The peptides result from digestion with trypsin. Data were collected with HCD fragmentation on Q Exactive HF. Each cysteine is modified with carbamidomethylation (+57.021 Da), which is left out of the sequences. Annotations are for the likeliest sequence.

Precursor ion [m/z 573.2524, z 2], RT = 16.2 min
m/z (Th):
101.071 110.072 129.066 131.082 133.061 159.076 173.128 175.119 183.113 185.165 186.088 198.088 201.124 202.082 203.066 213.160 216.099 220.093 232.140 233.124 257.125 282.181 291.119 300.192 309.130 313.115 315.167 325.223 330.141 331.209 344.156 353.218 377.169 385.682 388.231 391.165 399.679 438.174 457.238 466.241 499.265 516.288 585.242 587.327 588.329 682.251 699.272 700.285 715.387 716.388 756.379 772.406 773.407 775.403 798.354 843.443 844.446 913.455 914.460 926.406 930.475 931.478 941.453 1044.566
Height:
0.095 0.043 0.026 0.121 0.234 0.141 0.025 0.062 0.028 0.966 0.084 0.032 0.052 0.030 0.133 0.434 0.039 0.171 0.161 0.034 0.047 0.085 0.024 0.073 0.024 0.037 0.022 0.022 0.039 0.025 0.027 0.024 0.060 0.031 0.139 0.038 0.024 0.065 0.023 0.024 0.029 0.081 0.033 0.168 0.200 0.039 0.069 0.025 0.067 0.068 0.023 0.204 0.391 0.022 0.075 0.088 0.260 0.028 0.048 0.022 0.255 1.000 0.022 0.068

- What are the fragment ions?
  133.061 [y1], 220.093 [y2], 309.130 [b3], 438.174 [b4], 585.242 [b5], 798.354 [b7], 399.679 [b7^2], 926.406 [b8], 202.082 [y2-H2O], 203.066 [y2-NH3], 330.141 [y3-H2O], 291.119 [b3-H2O], 682.251 [b6-NH3], 391.165 [b7-NH3^2], 101.071 [Imm-Q], 110.072 [Imm-H]

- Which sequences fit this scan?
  {"GNHEFNVQSN": 0.99}

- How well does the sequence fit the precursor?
  From the calculated m/z, 573.2522, an error of +0.4 ppm follows.

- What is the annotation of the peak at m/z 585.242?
  What appears at m/z 585.242 is b5, namely the first 5 residues (GNHEF), charge 1+.

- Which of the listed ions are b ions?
  b3, b4, b5, b7 and b8.